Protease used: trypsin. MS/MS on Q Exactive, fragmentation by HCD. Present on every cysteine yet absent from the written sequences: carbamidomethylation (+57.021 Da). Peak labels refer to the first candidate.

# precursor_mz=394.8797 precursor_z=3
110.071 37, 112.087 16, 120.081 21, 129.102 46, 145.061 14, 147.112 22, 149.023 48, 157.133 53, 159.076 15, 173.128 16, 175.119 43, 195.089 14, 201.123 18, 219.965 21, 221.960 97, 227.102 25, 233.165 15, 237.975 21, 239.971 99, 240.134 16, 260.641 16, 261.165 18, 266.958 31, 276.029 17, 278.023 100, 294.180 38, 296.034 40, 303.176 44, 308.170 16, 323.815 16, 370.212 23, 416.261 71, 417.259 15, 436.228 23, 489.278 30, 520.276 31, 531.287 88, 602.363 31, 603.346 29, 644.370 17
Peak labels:
147.112	y1
294.180	y2
520.276	y4
260.641	y4 2+
308.170	b3
436.228	b4
129.102	y1-H2O
110.071	imm H
120.081	imm F
Shortlist:
- LGHQINPEFK: 0.98
Chemical formula: C54H83N15O15
Calculated mass: 1181.6193 Da
Error: -1.7 ppm
Bonds covered: 5 of 9
Neutral mass: 1181.617 Da
Order taken from the database: L1-H3, I5-N6, P7-E8